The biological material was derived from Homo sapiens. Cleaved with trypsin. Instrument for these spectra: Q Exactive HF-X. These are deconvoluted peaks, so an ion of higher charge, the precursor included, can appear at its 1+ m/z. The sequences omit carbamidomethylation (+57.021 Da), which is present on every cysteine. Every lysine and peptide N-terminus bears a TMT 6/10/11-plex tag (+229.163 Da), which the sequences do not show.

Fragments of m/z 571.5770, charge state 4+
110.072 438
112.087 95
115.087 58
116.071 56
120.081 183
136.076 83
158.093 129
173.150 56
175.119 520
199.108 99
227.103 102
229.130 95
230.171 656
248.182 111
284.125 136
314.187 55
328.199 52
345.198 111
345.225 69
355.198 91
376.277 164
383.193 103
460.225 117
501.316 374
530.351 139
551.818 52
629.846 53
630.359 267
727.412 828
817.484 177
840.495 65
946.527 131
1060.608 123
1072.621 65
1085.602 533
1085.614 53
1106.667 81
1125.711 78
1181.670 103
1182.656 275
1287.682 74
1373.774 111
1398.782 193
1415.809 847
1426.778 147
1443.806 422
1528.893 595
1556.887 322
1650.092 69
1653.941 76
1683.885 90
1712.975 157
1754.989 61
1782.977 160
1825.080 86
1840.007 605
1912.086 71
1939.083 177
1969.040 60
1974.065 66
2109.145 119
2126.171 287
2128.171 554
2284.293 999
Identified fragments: 112.087 [imm R-NH3], 120.081 [imm F], 158.093 [y1-NH3+], 175.119 [y1+], 199.108 [internal-PE-CO], 227.103 [internal-PE], 229.130 [y2-NH3+], 230.171 [intact tag], 284.125 [internal-PEG], 328.199 [y3-NH3+], 345.198 [b1+], 345.225 [y3+], 383.193 [internal-PEGV], 460.225 [b2+], 501.316 [y5+], 551.818 [b5++], 630.359 [y6+], 727.412 [y7+], 817.484 [b3+], 840.495 [y8+], 946.527 [b4+], 1085.602 [b5-NH3+], 1181.670 [y11+], 1182.656 [b6-NH3+], 1415.809 [a8+], 1426.778 [b8-NH3+], 1443.806 [b8+], 1528.893 [a9+], 1556.887 [b9+], 1653.941 [b10+], 1754.989 [a11+], 1782.977 [b11+], 1840.007 [b12+], 1939.083 [b13+]
Proposed sequence: DDKERPPFIPEGVVAR (0.99)
Chemical formula: C97[13C]8H169N25[15N]2O29 | Calculated mass: 2282.2789 Da | Mass error: +0.0 ppm | Intensity explained: 65% | Bonds covered: 12 of 15 | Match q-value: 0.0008 | Source protein: GTP-binding protein 4 (GTPBP4, Q9BZE4) | Protein positions: 369-384 | Species: Homo sapiens | Precursor neutral mass: 2282.279 Da | Order taken from the database: P6-F8, V14-A15